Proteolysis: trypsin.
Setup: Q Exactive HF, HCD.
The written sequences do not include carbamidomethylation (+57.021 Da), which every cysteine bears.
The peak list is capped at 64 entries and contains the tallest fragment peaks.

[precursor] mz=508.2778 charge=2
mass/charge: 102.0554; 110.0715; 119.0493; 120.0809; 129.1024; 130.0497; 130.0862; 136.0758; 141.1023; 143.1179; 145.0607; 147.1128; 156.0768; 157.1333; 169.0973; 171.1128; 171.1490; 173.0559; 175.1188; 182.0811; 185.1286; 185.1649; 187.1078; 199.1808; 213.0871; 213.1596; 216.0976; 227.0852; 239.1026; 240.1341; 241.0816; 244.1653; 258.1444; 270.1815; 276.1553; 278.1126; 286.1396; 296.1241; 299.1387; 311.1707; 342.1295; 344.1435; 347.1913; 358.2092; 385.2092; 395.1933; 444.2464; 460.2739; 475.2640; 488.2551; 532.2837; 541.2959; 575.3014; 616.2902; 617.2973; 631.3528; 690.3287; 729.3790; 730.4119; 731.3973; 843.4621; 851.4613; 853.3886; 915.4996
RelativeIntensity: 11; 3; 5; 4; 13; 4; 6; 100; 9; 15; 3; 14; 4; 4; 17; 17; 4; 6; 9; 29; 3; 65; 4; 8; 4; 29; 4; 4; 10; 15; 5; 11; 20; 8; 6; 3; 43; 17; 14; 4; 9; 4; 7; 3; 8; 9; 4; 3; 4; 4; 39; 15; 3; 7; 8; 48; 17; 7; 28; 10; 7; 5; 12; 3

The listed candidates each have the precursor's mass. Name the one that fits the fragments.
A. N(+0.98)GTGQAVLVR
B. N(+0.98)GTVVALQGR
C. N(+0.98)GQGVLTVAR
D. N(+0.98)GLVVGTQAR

N(+0.98)GLVVGTQAR, candidate D.

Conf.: high, 98%
Fragment assignments: 145.0607 = a2 | 173.0559 = b2 | 175.1188 = y1 | 258.1444 = a3 | 270.1815 = internal-GLV | 286.1396 = b3 | 385.2092 = b4 | 475.2640 = y4 | 532.2837 = y5 | 541.2959 = b6 | 631.3528 = y6